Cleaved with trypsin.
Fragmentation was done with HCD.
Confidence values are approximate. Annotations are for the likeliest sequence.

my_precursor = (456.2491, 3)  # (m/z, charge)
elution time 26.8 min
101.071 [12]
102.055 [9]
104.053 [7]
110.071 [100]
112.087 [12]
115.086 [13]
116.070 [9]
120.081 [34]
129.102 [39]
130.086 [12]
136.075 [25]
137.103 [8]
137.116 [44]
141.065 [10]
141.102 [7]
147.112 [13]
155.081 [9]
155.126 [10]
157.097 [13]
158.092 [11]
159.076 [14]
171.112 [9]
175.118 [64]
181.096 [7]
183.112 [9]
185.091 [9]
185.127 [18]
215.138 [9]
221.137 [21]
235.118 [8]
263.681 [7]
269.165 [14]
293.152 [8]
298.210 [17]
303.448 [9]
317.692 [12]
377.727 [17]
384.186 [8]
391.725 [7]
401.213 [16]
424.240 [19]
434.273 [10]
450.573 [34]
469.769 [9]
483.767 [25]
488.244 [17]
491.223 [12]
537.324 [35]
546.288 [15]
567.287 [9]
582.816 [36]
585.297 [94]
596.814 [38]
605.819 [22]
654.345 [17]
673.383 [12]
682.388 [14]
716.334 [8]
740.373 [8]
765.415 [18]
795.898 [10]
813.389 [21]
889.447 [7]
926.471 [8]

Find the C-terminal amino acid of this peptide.
R, arginine.

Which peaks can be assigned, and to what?
175.118  y1 +R
401.213  y3 +PE
488.244  y4 +S
585.297  y5 +P
293.152  y5 2+
716.334  y6 +M
813.389  y7 +P
926.471  y8 +L
605.819  y10 2+ +QR
221.137  b3 2+ +RQR
391.725  b6 2+ +LPM
483.767  b8 2+ +PS
596.814  b10 2+ +PE
158.092  y1-NH3
384.186  y3-NH3
567.287  y5-H2O
424.240  b3-NH3
537.324  b4-NH3
269.165  b4-NH3 2+
317.692  b5-NH3 2+
765.415  b6-NH3
450.573  precursor-NH3 3+
157.097  PS-CO internal
185.091  PS internal
101.071  Imm-Q
102.055  Imm-E
104.053  Imm-M
112.087  Imm-R-NH3

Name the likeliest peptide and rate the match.
RQRLPMPSPER (99%)